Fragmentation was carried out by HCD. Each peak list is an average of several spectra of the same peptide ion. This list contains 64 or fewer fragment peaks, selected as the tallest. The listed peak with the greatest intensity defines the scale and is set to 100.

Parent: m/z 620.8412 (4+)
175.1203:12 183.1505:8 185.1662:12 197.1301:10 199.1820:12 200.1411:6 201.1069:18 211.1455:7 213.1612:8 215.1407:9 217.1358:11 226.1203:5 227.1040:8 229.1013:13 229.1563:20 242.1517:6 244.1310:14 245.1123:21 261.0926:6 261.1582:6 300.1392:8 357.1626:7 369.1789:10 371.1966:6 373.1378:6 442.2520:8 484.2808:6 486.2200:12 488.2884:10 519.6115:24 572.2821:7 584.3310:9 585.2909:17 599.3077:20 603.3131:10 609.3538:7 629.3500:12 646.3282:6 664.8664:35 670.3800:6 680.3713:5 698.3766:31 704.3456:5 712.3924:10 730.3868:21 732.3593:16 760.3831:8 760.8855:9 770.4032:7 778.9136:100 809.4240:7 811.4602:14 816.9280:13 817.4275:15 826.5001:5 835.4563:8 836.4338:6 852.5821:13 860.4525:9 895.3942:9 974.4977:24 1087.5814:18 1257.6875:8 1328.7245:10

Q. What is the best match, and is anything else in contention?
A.
- IVDGAELLIPMAGLINKEDELAR (prob. 0.99)

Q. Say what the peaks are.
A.
778.9136	y14++
664.8664	y12++
698.3766	b7
974.4977	y8
519.6115	y14+++
730.3868	y13++
1087.5814	y9
201.1069	int(PM-CO)
585.2909	b6
732.3593	y6
811.4602	b8
229.1013	int(PM)
629.3500	y11++
185.1662	a2
175.1203	y1
1328.7245	y12
603.3131	y5
488.2884	y4
860.4525	y7
183.1505	int(IP-CO)
300.1392	int(PMA)
1257.6875	y11
835.4563	y15++
213.1612	b2
770.4032	y14-NH3++
357.1626	int(PMAG)
211.1455	int(IP)
373.1378	int(DGAE)
242.1517	int(AGL)
371.1966	int(GAEL)
670.3800	a7
680.3713	b7-H2O